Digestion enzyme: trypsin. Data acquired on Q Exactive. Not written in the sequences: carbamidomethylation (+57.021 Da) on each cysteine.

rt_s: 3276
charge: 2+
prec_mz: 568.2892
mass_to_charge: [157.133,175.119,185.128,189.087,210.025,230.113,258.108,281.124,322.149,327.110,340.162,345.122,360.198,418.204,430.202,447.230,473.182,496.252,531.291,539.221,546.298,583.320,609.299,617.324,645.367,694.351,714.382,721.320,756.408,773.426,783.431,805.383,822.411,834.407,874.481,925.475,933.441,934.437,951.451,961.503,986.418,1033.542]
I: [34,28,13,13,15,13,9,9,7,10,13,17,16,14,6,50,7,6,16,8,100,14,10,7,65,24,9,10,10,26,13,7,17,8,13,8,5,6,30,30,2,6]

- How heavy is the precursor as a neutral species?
  First m/z − 1.00728, then × 2: 1134.564 Da.

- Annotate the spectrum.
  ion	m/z
a2	157.133
y1	175.119
b2	185.128
y3	418.204
y4	531.291
y5	694.351
y6-NH3	805.383
y6	822.411
y7-H2O	933.441
y7	951.451

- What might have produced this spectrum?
  AIEQYLNER, probability 0.99

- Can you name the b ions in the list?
  b2.